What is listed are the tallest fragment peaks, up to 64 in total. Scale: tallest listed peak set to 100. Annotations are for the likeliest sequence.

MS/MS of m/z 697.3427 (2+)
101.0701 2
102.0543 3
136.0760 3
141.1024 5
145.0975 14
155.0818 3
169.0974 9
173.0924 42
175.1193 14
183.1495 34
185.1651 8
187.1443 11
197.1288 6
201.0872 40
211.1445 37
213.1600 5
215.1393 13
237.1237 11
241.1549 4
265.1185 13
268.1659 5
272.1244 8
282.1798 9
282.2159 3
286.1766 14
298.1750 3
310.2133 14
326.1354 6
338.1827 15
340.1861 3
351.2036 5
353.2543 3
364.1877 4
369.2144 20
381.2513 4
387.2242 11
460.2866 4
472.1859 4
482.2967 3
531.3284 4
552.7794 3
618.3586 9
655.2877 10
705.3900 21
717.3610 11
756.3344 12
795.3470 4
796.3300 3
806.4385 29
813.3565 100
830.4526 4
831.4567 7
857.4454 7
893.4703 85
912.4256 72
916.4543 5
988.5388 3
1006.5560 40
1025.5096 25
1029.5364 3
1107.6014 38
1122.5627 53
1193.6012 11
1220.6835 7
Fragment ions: y1 +R 175.1193, y2 +Y 338.1827, y5 +GME 655.2877, y6 +T 756.3344, y7 +G 813.3565, y8 +V 912.4256, y9 +L 1025.5096, y10 +P 1122.5627, y11 +A 1193.6012, b2 +AE 201.0872, b3 +A 272.1244, y7-H2O 795.3470, y7-NH3 796.3300, y10-H2O²⁺ 552.7794, a2 173.0924, internal AP-CO 141.1024, internal AP 169.0974, internal PL-CO 183.1495, internal LV-CO 185.1651, internal PL 211.1445, internal LV 213.1600, internal APL 282.1798, internal PLV 310.2133, internal APLV 381.2513, imm(E) 102.0543, imm(Y) 136.0760
Interpretation: AEAPLVGTGMEYR
How sure: 99%
Modified residues: none | Elemental formula: C60H96N16O20S | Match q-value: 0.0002 | Protein match: DNA-directed RNA polymerase subunit beta (rpoB, A0ABY3Z409) | Taxon: Streptomyces rimosus | Precursor neutral mass: 1392.671 Da | Order taken from the database: A1-E2, G9-E11

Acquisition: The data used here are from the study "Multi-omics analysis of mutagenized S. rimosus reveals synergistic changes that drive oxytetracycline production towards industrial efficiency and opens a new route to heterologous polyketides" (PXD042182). Species: Streptomyces rimosus subsp. rimosus. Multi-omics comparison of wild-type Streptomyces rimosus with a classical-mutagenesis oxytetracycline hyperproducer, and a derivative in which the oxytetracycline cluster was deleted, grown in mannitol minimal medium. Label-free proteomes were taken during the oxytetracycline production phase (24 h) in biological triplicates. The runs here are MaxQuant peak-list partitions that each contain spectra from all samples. Experimental condition: material: cells. Digestion: trypsin. The spectra were recorded on Q Exactive HF. Peaks come from MaxQuant's processed lists, in which most multiply charged fragments are given as 1+.